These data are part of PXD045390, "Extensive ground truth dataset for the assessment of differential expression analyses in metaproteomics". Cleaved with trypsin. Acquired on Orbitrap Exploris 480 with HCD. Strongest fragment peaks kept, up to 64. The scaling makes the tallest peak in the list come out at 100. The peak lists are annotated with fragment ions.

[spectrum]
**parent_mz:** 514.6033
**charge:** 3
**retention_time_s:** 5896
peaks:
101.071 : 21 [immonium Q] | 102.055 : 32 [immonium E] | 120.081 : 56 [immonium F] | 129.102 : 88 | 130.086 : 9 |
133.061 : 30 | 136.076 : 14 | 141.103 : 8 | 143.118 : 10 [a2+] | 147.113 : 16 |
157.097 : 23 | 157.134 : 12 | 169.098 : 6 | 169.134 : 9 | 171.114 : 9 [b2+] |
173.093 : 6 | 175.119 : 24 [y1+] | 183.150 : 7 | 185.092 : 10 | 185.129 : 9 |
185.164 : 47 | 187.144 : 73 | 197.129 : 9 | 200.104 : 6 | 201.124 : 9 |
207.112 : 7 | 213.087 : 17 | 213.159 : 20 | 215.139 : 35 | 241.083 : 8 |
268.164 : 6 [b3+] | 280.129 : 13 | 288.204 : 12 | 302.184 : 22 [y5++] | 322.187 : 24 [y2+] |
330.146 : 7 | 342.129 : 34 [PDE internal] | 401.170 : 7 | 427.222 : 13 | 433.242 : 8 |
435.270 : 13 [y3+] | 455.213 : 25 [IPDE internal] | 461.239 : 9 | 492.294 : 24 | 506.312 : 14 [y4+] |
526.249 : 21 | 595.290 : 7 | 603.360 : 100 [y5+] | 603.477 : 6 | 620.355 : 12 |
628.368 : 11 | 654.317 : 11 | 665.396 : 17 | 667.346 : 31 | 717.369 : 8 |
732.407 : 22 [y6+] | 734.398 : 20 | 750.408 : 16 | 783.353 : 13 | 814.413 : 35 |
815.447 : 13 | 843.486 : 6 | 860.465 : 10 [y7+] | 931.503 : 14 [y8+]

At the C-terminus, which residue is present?
It is arginine (R).

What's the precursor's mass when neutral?
Applying (m/z − 1.00728) × 3 yields 1540.788 Da.

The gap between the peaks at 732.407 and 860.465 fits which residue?
The spacing of 128.058 matches glutamine (Q), whose residue mass is 128.059.

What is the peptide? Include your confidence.
GIPDEVAQEPAIFR (0.85)